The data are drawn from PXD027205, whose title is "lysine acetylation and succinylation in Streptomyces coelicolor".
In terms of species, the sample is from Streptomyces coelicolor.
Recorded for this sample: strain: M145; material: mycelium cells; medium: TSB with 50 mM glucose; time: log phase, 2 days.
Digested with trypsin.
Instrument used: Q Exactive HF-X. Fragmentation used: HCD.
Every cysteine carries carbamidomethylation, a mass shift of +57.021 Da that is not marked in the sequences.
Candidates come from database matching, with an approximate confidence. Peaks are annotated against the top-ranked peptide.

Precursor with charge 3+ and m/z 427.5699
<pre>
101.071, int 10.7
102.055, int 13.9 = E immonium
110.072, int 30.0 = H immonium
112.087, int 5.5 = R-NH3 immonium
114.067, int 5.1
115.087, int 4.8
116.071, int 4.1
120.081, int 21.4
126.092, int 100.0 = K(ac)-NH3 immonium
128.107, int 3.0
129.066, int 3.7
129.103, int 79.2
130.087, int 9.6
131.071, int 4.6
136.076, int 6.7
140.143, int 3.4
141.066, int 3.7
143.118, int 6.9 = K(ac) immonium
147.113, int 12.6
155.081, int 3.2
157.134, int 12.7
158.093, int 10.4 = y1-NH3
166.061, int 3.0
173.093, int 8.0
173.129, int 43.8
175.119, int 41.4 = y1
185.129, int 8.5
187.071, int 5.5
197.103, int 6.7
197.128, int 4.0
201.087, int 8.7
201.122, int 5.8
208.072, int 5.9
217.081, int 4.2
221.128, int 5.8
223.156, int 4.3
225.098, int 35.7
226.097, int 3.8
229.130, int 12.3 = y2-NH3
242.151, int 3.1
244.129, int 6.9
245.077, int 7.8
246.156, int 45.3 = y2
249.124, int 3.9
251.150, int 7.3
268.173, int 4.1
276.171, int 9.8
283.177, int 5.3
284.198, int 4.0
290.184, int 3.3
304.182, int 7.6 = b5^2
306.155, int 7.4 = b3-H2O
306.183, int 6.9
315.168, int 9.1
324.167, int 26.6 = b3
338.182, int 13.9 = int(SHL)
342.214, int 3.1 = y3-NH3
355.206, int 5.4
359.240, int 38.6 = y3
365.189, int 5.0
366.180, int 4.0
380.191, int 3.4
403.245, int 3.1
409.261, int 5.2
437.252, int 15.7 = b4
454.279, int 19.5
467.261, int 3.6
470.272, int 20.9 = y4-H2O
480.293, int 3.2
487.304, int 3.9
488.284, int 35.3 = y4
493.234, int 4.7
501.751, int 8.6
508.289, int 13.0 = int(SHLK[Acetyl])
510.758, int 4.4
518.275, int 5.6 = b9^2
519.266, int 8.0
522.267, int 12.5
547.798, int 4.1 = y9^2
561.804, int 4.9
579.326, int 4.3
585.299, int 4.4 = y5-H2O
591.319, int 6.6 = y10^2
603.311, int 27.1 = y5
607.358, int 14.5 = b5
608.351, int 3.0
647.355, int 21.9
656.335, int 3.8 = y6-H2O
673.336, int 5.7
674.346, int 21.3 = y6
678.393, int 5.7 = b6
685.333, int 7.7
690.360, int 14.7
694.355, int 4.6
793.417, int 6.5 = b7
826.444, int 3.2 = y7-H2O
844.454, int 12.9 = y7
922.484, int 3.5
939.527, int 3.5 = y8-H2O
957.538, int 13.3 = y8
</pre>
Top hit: VSHLK[Acetyl]ADELAR, 99%
Mods: acetylation on K5
Formula: C55H93N17O18
Theoretical neutral mass: 1279.6884 Da
Precursor mass error: -0.5 ppm
Matched intensity: 50%
Bonds covered: 10 of 10
Organism: Streptomyces coelicolor
Measured neutral mass: 1279.688 Da